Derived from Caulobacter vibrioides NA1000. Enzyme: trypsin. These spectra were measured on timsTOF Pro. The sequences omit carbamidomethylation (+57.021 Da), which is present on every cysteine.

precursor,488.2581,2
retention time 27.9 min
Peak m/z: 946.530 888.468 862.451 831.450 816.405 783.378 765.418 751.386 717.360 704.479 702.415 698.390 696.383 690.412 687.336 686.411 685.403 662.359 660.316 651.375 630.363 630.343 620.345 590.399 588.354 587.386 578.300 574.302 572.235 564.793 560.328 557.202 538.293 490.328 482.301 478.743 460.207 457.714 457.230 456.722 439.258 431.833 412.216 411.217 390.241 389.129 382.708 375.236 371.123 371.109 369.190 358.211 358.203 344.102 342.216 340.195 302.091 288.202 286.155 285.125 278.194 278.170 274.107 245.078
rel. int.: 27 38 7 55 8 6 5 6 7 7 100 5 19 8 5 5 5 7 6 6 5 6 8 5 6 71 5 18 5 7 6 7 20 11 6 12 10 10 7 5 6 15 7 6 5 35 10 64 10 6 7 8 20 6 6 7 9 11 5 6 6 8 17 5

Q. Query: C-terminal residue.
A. The residue is arginine (R).

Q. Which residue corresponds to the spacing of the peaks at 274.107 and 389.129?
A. Taking the difference yields 115.022, in agreement with aspartate (D), residue mass 115.027.

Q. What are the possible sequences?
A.
1. SGEDVISLR	0.99

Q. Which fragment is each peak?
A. y2 at 288.202, y3 at 375.236, y5 at 587.386, y6 at 702.415, y7 at 831.450, y8 at 888.468, b3 at 274.107, b4 at 389.129, y3-NH3 at 358.211, b4-H2O at 371.123, b8-H2O at 783.378, internal-ED at 245.078, internal-EDVI at 457.230

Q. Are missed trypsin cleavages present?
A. No site was missed.

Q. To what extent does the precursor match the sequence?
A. Since the calculated m/z is 488.2589, the error works out to -1.7 ppm.

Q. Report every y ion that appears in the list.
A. y2, y3, y5, y6, y7 and y8.

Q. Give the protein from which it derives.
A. Probable ATP-binding protein YbiT (CCNA_01050, A0A0H3C5C8), residues 320 to 328.